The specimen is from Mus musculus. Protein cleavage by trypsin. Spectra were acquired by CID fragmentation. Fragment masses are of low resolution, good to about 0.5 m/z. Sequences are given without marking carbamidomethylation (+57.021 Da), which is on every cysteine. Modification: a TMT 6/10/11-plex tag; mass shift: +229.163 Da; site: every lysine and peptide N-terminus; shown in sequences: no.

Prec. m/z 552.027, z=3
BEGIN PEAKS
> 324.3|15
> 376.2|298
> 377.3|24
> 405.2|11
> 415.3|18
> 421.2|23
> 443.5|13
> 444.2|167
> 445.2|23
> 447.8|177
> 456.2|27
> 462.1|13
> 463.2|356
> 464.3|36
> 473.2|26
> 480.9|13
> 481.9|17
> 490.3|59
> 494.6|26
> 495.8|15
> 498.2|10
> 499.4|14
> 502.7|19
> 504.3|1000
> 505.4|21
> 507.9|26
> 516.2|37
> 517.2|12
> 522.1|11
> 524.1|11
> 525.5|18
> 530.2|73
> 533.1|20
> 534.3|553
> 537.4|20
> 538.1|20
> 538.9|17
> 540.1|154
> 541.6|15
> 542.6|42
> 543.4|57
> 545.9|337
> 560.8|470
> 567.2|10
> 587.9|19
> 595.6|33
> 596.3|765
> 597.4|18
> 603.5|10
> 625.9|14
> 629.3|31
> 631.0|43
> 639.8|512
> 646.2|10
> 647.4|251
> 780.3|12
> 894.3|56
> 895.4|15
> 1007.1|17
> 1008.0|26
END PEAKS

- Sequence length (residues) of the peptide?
  11 amino acid residues.

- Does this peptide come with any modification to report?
  The answer is no.

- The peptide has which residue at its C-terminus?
  K (lysine).

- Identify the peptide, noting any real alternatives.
  ILPLNNLLASK - confident

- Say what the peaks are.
  y1 at 376.2, y2 at 463.2, y3 at 534.3, y4 at 647.4, y7(2+) at 494.6, b2 at 456.2, b6(2+) at 447.8, b7(2+) at 504.3, b8(2+) at 560.8, b9(2+) at 596.3, b10(2+) at 639.8, y3-18 at 516.2, y4-18 at 629.3, b10-18(2+) at 631.0, parent-18(3+) at 545.9, y1 isotope at 377.3, y2 isotope at 464.3, y3-18 isotope at 517.2

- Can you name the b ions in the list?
  b2, b6, b7, b8, b9 and b10.

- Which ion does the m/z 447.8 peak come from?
  You are looking at b6(2+) at m/z 447.8, which corresponds to the first 6 residues (ILPLNN), charge 2+.